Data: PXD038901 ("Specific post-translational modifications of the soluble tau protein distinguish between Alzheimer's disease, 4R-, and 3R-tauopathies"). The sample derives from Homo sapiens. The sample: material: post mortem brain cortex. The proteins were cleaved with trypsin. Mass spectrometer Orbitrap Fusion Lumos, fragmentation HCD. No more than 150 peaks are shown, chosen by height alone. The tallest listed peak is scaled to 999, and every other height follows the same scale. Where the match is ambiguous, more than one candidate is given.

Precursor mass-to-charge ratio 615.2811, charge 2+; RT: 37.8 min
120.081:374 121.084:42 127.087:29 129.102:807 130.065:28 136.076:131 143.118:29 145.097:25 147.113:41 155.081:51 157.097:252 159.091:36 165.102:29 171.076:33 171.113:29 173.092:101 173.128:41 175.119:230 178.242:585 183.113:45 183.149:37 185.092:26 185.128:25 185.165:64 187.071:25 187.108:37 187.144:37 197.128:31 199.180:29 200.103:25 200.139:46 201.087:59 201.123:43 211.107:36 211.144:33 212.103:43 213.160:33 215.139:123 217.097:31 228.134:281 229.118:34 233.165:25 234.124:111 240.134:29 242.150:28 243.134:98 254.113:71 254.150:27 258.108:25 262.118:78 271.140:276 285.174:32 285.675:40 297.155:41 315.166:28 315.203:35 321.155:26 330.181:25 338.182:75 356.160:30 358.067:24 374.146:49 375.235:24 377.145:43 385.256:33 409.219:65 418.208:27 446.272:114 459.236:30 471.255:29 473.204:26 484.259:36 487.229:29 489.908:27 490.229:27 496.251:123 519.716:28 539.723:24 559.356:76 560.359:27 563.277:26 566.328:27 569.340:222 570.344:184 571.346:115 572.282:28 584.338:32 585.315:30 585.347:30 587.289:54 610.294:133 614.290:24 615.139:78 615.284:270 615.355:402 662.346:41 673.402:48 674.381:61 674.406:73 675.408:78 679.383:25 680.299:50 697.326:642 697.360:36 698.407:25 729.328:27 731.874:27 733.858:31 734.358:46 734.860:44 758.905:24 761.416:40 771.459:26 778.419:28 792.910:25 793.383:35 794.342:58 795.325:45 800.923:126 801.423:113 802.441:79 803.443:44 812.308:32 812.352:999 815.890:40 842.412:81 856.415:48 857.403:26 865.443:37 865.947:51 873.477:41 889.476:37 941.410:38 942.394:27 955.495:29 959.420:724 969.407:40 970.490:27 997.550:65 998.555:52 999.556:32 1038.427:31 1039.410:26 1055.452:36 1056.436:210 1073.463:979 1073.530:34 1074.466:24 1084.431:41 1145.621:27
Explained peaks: y1 at 175.119, y2 at 338.182, y3 at 409.219, y4 at 496.251, y5 at 610.294, y6 at 697.326, y7 at 812.352, y8 at 959.420, y9 at 1073.463, b1 at 157.097, b2 at 271.140, b3 at 418.208, b9 at 1055.452, y2-NH3 at 321.155, y6-NH3 at 680.299, y7-H2O at 794.342, y7-NH3 at 795.325, y8-H2O at 941.410, y8-NH3 at 942.394, y9-NH3 at 1056.436, b2-NH3 at 254.113, a1 at 129.102, prec^2+ at 615.284, int. NF-CO at 234.124, int. NF at 262.118, int. NFD at 377.145, imm. F at 120.081, imm. Y at 136.076, imm. F M+1 at 121.084, y9 M+1 at 1074.466
Match: [Carbamyl]-INFDSNSAYR (medium, 80%)